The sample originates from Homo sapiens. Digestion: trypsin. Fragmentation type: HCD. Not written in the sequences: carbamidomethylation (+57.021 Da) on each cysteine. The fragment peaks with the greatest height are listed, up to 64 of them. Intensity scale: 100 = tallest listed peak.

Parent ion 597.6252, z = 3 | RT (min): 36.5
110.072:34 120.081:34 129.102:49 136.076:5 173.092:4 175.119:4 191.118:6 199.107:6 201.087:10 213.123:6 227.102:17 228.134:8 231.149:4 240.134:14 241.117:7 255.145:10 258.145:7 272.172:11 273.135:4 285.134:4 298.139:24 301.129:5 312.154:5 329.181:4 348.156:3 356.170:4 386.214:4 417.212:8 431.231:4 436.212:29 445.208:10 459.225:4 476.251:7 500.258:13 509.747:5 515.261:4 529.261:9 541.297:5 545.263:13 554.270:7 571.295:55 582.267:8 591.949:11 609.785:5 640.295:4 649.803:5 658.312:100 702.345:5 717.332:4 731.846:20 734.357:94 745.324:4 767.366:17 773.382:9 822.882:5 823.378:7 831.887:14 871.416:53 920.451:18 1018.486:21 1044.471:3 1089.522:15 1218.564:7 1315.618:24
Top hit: KEAFPEAFHYANNPR
Certainty: very strong
Chemical formula: C82H115N23O23; Monoisotopic mass: 1789.8536 Da; Precursor error: +0.1 ppm; Intensity explained: 89%; Protein match: Ectonucleotide pyrophosphatase/phosphodiesterase family member 7 (ENPP7, Q6UWV6); Organism: Homo sapiens; Measured neutral mass: 1789.854 Da
Peaks accounted for: y11++ = 658.312, y6 = 734.357, y5 = 571.295, y7 = 871.416, imm(H) = 110.072, imm(F) = 120.081, y7++ = 436.212, y11 = 1315.618, int. PEA = 298.139, y8 = 1018.486, y12++ = 731.846, b8 = 920.451, y13++ = 767.366, int. PE = 227.102, y9 = 1089.522, b2-H2O = 240.134, y14++ = 831.887, y9++ = 545.263, y4 = 500.258, y2 = 272.172, prec-NH3+++ = 591.949, int. EAFP = 445.208, y2-NH3 = 255.145, int. EA = 201.087, b9++ = 529.261, b7 = 773.382, int. PEAFH = 582.267, b4 = 476.251, y14-NH3++ = 823.378, y10 = 1218.564, b2 = 258.145, b2-NH3 = 241.117, y5-NH3 = 554.270, int. PE-CO = 199.107, b6 = 702.345, y10++ = 609.785, b3-NH3 = 312.154, y14-H2O++ = 822.882, imm(Y) = 136.076, y11-NH3++ = 649.803, int. HY = 301.129, y8++ = 509.747, y1 = 175.119, int. FH = 285.134, y3 = 386.214, int. AFH = 356.170, y6-NH3 = 717.332, b3 = 329.181, int. EA-CO = 173.092, int. HY-CO = 273.135, b4-NH3 = 459.225, int. EAF = 348.156